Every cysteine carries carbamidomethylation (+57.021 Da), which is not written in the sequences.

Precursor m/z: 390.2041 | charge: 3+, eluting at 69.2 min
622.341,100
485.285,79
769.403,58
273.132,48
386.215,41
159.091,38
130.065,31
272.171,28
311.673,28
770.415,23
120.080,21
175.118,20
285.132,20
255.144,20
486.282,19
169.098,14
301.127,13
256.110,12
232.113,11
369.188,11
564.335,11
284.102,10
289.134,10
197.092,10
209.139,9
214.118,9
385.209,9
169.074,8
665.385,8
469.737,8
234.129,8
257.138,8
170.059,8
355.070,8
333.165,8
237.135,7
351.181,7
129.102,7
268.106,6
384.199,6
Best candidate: VNWFHVNPR (99%)
Modified residues: none
Chemical formula: C55H77N17O12
Mass error: -2.8 ppm
Bonds covered: 7 of 8
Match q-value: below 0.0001
Protein's organism: Rattus norvegicus
Stretches of unproven order: V1-N2
Peak identities: 175.12 -> y1 +R, 272.17 -> y2 +P, 386.22 -> y3 +N, 485.29 -> y4 +V, 622.34 -> y5 +H, 311.67 -> y5²⁺, 769.40 -> y6 +F, 385.21 -> y6²⁺, 214.12 -> b2 +VN, 255.14 -> y2-NH3, 369.19 -> y3-NH3, 469.74 -> y7-NH3²⁺, 197.09 -> b2-NH3, 384.20 -> parent-H2O³⁺, 209.14 -> HV-CO internal, 237.14 -> HV internal, 257.14 -> FH-CO internal, 273.13 -> NW-CO internal, 285.13 -> FH internal, 301.13 -> NW internal, 120.08 -> Imm-F, 159.09 -> Imm-W

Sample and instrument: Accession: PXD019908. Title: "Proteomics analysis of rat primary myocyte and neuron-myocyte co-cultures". The sample was taken from Rattus norvegicus. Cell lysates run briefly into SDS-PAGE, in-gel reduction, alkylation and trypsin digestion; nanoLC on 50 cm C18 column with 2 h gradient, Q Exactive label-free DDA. Proteins were digested with trypsin. Acquired on Q Exactive.